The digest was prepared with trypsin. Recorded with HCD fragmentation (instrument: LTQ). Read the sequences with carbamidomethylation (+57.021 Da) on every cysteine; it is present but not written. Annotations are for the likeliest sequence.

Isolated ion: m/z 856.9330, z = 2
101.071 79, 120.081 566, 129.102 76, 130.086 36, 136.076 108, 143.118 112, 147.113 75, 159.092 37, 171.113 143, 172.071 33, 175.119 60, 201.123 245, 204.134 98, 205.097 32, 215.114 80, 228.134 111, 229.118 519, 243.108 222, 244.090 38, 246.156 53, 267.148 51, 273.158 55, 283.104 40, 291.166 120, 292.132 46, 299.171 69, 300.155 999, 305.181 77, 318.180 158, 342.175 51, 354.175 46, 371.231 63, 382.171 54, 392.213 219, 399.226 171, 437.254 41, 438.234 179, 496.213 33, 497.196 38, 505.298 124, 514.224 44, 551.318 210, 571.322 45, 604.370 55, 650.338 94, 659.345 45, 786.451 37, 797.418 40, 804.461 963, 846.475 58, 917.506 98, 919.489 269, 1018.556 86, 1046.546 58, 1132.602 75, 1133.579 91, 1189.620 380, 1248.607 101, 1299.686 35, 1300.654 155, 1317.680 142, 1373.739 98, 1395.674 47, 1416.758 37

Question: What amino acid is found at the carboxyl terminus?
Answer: Lysine, written K.

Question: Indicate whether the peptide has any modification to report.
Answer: No modifications to list.

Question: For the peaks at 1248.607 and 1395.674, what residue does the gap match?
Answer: The gap is 147.067, which matches phenylalanine (F), residue mass 147.068.

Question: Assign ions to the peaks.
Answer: 147.113 -> y1, 204.134 -> y2, 305.181 -> y3, 392.213 -> y4, 505.298 -> y5, 604.370 -> y6, 846.475 -> y8, 917.506 -> y9, 1046.546 -> y10, 1133.579 -> y11, 1248.607 -> y12, 1395.674 -> y13, 171.113 -> b2, 318.180 -> b3, 129.102 -> y1-H2O, 130.086 -> y1-NH3, 143.118 -> a2, 342.175 -> int. NQV, 101.071 -> immonium Q, 120.081 -> immonium F

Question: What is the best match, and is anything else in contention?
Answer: LGFFDSEANQVLSTGK
Chance of being right: 99%

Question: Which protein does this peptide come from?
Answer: Alpha-aminoadipic semialdehyde synthase (LKR/SDH, Q9SMZ4), residues 868 to 883; the same sequence is also encoded elsewhere (other genes: 4).